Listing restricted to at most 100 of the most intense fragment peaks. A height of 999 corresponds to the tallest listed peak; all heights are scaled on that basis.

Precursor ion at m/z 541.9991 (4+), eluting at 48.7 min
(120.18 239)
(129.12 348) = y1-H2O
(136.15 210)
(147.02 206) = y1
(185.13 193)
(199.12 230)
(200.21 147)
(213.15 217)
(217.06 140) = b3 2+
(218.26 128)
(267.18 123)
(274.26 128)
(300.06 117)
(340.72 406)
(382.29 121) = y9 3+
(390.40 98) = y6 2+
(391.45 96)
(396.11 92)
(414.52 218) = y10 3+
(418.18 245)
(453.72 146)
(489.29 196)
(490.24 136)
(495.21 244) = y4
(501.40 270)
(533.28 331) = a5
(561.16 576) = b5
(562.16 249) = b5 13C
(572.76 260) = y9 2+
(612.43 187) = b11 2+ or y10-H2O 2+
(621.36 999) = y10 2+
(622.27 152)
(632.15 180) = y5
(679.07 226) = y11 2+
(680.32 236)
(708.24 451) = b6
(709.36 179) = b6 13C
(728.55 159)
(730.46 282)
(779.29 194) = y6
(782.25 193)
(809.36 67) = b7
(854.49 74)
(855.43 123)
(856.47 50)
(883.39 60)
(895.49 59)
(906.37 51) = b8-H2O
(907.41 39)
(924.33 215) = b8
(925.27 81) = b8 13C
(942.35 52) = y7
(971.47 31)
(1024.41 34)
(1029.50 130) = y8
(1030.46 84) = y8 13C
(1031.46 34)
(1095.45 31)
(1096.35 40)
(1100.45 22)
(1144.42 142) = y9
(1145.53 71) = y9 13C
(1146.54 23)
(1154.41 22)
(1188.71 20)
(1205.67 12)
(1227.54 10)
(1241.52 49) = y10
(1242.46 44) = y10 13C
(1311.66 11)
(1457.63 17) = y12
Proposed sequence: FREGAFTDPDSYFHNYAK
Chance of being right: 99%
Mods: none; Elemental formula: C100H133N25O30; Theoretical neutral mass: 2163.9650 Da; Residues the ladder does not order: F1-E3, G4-A5, N15-A17

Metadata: Enzyme: trypsin. Acquisition: HCD on Orbitrap Fusion. Expect fragment mass errors of up to 0.5 m/z.